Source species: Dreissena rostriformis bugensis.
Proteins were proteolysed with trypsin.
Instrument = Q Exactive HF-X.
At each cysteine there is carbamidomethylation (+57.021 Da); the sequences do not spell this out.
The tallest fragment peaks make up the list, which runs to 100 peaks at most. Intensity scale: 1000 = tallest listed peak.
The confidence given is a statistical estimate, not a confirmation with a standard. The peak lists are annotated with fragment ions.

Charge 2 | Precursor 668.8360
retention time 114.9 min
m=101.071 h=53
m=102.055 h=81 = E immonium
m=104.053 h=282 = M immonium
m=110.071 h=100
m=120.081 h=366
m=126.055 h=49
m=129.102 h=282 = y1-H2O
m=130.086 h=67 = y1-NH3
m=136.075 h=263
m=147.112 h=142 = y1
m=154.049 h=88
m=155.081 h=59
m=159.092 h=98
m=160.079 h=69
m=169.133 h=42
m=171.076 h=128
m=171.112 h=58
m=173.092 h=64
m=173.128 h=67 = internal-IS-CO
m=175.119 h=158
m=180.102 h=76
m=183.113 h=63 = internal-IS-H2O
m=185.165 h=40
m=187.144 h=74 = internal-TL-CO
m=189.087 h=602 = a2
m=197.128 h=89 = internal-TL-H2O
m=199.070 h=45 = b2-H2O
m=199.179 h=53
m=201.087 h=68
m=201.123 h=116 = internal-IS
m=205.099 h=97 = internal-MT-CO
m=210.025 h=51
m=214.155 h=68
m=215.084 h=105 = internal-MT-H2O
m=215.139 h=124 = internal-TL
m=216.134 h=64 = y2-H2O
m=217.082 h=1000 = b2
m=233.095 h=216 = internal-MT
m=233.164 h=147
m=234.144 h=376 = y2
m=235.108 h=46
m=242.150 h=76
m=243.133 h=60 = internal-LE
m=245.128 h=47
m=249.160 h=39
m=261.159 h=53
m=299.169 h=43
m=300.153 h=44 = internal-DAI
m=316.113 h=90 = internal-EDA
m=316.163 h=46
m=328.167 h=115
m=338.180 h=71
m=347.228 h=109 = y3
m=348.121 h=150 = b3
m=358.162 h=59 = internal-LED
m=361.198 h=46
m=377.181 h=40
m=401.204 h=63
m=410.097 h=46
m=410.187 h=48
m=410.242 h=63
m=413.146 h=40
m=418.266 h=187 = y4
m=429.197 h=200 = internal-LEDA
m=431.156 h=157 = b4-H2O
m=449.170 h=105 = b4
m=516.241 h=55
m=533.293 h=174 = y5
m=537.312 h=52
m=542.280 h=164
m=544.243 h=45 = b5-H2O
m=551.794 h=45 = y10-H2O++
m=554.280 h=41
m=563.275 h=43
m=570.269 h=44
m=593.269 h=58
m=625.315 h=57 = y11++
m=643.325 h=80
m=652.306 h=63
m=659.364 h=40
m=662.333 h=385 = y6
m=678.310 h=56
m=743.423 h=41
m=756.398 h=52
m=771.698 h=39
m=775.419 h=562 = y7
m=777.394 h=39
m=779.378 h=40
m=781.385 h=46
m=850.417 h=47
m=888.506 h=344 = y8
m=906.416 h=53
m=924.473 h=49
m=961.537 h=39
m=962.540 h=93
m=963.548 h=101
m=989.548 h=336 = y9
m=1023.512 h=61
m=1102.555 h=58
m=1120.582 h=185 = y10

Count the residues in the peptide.
Length: 12 residues.

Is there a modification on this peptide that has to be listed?
No reportable modification.

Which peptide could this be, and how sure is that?
SEMTLLEDAISK 0.99